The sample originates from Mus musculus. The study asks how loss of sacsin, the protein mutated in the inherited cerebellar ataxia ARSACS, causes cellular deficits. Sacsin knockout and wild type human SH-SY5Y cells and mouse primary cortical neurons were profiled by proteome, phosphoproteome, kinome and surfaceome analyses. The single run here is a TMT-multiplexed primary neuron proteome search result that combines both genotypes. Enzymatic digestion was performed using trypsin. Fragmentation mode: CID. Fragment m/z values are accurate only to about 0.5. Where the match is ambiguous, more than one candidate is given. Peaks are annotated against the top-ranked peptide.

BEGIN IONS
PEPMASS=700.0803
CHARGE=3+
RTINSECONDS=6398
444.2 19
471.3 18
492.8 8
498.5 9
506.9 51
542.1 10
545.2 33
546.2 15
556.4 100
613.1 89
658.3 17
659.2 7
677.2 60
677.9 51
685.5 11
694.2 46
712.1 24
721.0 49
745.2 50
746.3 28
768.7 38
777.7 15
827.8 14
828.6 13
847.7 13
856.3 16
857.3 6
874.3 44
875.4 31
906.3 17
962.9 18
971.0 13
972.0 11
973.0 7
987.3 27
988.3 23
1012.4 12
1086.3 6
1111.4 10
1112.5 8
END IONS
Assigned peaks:
444.2  y4
545.2  y5 +T
658.3  y6 +L
745.2  y7 +S
874.3  y8 +E
987.3  y9 +L
1086.3  y10 +V
471.3  b6 2+
1012.4  b7 +A
506.9  b7 2+
1111.4  b8 +V
556.4  b8 2+
613.1  b9 2+ +L
677.2  b10 2+ +E
721.0  b11 2+ +S
777.7  b12 2+ +L
827.8  b13 2+ +T
906.3  b15 2+ +GV
962.9  b16 2+ +L
856.3  b14 2+ or y8-H2O
546.2  y5 isotope
659.2  y6 isotope
746.3  y7 isotope
875.4  y8 isotope
1112.5  b8 isotope
Proposed sequence: [TMT6plex]-ERPVVMAVLESLTGVLR
Probability correct: 99%
Molecular formula: C90[13C]4H165N24[15N]O26S; Precursor error: +0.4 ppm; Matched intensity: 73%; Bond coverage: 10 of 16; From protein: Importin-4 (Ipo4, Q8VI75); Position in protein: 766-782; Taxon: Mus musculus; Neutral mass: 2097.219 Da